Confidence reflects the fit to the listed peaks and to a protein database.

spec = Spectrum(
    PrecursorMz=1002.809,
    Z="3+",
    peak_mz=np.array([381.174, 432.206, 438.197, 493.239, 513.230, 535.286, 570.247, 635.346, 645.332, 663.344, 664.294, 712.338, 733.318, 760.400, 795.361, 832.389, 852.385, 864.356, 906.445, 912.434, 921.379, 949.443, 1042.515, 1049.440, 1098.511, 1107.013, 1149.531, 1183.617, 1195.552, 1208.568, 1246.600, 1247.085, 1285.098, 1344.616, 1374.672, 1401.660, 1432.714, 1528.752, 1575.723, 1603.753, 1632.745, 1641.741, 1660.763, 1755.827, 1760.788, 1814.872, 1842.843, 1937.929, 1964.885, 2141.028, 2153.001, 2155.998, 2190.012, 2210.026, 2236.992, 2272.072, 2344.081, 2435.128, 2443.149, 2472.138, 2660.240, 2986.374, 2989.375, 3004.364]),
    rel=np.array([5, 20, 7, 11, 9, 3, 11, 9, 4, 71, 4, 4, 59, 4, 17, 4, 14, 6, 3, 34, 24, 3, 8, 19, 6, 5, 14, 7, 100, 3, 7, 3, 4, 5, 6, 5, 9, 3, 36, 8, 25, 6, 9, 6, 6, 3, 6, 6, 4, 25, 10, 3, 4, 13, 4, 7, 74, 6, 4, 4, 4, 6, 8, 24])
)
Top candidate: GLP[Oxidation]GPPGAPGPQGFQGPPGEPGEPGGSGPMGPR (0.30); or GLPGPP[Oxidation]GAPGPQGFQGPPGEPGEPGGSGPMGPR (0.05)
Localization is not certain.
Annotated peaks under the best match:
| m/z | ion |
|---|---|
| 381.174 | internal PPGE |
| 438.197 | internal PGEPG |
| 493.239 | internal P[Oxidation]GPPGA |
| 535.286 | b6 |
| 635.346 | a8 |
| 645.332 | b8-H2O |
| 663.344 | b8 |
| 760.400 | b9 |
| 912.434 | y10 |
| 1098.511 | y12 |
| 1195.552 | y13 |
| 1285.098 | y28++ |
| 1374.672 | b15 |
| 1528.752 | b17 |
| 1575.723 | y17 |
| 1632.745 | y18 |
| 1760.788 | y19 |
| 1964.885 | y21 |
| 2190.012 | y23 |
| 2344.081 | y25 |
| 2472.138 | y27 |
| 2660.240 | b30-H2O |

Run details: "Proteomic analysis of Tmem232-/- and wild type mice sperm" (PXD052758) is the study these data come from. Species of origin: Mus musculus. Sample details: material: sperm from caudal epididymis; time: 8 weeks old; multiplexed genotypes: Tmem232 knockout and wild type. Cleavage enzyme: trypsin. Source instrument: timsTOF Pro. Peaks come from MaxQuant's processed lists, in which most multiply charged fragments are given as 1+.